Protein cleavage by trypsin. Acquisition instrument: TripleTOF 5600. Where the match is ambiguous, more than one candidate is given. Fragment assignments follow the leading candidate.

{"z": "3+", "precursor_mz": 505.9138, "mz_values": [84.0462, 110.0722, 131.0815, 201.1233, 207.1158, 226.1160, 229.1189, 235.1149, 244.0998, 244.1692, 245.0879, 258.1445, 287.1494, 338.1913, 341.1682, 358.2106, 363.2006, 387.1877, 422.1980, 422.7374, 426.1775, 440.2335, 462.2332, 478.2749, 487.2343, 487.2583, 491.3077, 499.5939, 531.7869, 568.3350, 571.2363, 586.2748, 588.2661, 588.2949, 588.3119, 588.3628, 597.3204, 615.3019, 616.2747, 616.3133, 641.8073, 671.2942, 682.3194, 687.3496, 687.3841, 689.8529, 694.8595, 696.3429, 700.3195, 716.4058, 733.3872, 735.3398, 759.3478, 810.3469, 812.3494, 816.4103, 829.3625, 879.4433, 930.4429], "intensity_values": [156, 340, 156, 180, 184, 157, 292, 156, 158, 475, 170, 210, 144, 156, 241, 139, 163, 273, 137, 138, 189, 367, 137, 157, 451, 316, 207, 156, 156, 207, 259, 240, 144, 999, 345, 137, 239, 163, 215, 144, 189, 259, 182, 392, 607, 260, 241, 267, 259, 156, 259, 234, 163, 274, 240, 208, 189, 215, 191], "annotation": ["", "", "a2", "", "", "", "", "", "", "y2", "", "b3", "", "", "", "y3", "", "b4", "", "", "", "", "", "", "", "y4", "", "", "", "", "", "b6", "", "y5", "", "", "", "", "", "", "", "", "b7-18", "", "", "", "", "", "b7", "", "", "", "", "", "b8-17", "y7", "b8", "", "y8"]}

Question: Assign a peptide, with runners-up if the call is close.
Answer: SAVEAQNEVTENPK (prob. 0.99)

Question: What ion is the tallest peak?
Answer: Peak at m/z 588.2949, assigned y5: the last 5 residues (TENPK), charge 1+.